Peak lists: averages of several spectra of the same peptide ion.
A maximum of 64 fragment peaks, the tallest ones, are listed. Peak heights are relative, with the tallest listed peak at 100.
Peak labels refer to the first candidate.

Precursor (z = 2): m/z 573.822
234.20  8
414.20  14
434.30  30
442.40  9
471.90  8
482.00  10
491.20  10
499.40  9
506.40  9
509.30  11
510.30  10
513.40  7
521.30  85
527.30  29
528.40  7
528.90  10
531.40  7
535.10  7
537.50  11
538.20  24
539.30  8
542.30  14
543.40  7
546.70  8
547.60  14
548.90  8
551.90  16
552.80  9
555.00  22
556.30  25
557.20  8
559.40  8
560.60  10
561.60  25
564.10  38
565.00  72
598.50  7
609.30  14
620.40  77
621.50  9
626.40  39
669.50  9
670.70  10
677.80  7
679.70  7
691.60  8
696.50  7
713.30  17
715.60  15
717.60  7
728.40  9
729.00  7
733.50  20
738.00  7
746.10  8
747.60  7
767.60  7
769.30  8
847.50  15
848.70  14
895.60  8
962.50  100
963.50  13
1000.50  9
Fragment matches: 234.20 [y2 +SK], 434.30 [y4 +SL], 521.30 [y5 +S], 620.40 [y6 +V], 733.50 [y7 +L], 962.50 [y9 +ND], 482.00 [y9^2], 414.20 [b4], 527.30 [b5 +L], 626.40 [b6 +V], 713.30 [b7 +S], 1000.50 [b10 +SLS], 509.30 [b5-H2O], 609.30 [b6-NH3], 696.50 [b7-NH3], 895.60 [b9-H2O], 565.00 [parent-H2O^2], 528.40 [b5+i], 621.50 [y6+i], 963.50 [y9+i]
Sequence: AINDLVSSLSK (99%)
Mods: none
Chemical formula: C49H87N13O18
Monoisotopic mass: 1145.6292 Da
Share of listed intensity explained: 54%
Protein's organism: Schizosaccharomyces pombe
Order taken from the database: A1-I2, N3-D4, S8-L9

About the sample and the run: This one is from Schizosaccharomyces pombe. Note that fragmentation was by CID. Fragments were measured at unit resolution, so match them within 0.5 m/z.